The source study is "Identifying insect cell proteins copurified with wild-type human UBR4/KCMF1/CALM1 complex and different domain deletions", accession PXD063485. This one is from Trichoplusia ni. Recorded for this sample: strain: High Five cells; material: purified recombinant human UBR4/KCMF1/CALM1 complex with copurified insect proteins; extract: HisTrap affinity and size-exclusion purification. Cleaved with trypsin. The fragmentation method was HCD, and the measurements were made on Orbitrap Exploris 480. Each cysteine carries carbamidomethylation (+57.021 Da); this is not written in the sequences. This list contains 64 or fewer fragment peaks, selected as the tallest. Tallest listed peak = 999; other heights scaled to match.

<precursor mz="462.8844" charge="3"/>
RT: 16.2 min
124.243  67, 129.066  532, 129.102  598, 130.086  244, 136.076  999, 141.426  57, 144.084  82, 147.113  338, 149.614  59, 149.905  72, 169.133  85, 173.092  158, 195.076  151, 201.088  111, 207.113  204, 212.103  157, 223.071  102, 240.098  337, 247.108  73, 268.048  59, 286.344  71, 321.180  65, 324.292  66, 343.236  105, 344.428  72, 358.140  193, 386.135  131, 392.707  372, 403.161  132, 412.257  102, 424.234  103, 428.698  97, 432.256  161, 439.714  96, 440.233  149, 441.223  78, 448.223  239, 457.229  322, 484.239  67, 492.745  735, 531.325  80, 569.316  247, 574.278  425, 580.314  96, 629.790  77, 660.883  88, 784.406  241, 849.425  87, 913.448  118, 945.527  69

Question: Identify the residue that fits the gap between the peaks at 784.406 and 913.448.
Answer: The gap comes to 129.042. The residue that fits is glutamate (E), residue mass 129.043.

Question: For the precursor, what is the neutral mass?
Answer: The calculation (m/z − 1.00728) × 3 returns 1385.631 Da.

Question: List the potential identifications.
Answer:
- [-17.0265]-QQYAESQHREK (high)

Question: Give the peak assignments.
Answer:
y1-H2O	129.102
y1-NH3	130.086
immonium Y	136.076
y1	147.113
int(AE-CO)	173.092
int(AE)	201.088
a2	212.103
b2-NH3	223.071
b2	240.098
b3-NH3	386.135
y6++	392.707
b3	403.161
y3	432.256
y7-H2O++	448.223
y7++	457.229
y8++	492.745
y4	569.316
y9++	574.278
y10-NH3++	629.790
y6	784.406
y7	913.448